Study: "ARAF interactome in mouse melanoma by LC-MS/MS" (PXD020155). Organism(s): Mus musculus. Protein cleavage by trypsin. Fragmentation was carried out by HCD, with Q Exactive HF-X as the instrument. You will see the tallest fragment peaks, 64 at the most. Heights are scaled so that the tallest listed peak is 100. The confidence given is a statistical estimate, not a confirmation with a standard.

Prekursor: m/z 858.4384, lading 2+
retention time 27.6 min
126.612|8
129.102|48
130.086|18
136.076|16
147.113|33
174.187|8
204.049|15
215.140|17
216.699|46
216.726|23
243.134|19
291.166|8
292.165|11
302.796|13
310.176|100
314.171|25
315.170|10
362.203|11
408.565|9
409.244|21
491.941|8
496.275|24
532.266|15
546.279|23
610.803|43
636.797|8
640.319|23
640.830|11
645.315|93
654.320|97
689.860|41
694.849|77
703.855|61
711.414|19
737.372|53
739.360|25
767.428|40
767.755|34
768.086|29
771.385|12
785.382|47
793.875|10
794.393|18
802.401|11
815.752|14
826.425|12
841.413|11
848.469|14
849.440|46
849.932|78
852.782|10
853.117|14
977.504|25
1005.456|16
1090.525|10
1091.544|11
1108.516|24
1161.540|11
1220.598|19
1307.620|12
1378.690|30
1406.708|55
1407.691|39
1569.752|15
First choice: IEALQRHENESVYK
Confidence: 99%
Modifications: none; Chemical formula: C74H118N22O25; Theoretical neutral mass: 1714.8638 Da; Precursor mass error: -0.9 ppm; Share of listed intensity explained: 67%; Bonds covered: 11 of 13; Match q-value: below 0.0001; Species: Mus musculus; Residues the ladder does not order: I1-E2, Q5-R6
Fragment matches: 147.113: y1 | 310.176: y2 | 409.244: y3 | 496.275: y4 | 739.360: y6 | 1005.456: y8 | 645.315: y10^2 | 737.372: y12^2 | 243.134: b2 | 314.171: b3 | 711.414: b6 | 848.469: b7 | 977.504: b8 | 1091.544: b9 | 546.279: b9^2 | 1220.598: b10 | 610.803: b10^2 | 1307.620: b11 | 654.320: b11^2 | 1406.708: b12 | 703.855: b12^2 | 1569.752: b13 | 785.382: b13^2 | 129.102: y1-H2O | 130.086: y1-NH3 | 292.165: y2-H2O | 636.797: y10-NH3^2 | 694.849: b12-H2O^2 | 215.140: a2 | 849.440: parent-H2O^2 | 849.932: parent-NH3^2 | 136.076: Imm-Y